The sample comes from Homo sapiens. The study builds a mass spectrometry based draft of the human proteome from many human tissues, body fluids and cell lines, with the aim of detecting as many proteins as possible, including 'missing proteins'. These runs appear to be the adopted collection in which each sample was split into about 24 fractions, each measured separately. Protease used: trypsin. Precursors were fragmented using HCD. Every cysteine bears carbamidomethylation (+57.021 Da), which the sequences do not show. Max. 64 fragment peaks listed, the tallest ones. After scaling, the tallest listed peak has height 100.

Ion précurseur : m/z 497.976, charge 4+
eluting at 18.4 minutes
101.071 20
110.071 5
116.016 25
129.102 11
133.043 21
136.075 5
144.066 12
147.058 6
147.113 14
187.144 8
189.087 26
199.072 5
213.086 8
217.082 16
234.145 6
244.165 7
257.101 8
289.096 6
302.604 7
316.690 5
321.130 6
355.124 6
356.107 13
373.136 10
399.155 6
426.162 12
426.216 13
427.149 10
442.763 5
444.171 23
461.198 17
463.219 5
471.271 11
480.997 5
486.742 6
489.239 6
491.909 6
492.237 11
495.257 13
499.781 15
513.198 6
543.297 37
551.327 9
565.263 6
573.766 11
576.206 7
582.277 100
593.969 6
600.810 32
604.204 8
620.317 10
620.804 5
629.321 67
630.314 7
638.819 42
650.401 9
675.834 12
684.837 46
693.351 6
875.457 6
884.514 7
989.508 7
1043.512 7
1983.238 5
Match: QEDACQGDSGGPHVTRFK (prob. 0.99)
Mods: only the fixed ones | Taxon: Homo sapiens | Stretches of unproven order: Q1-D3, P12-H13, T15-F17
Fragment ions: {"629.321": "y12^2+", "684.837": "y13-NH3^2+", "543.297": "y10^2+", "600.810": "y11^2+", "444.171": "b4", "133.043": "imm(C(cam))", "101.071": "a1", "499.781": "y9^2+", "147.113": "y1", "356.107": "b3-NH3", "426.162": "b4-H2O", "471.271": "y8^2+", "129.102": "y1-H2O", "620.317": "y12-H2O^2+", "373.136": "b3", "427.149": "b4-NH3", "650.401": "y5", "551.327": "y4", "604.204": "b5", "884.514": "y7", "576.206": "a5", "693.351": "y13^2+", "355.124": "b3-H2O", "289.096": "int. CQ", "110.071": "imm(H)", "442.763": "y7^2+", "620.804": "y12-NH3^2+"}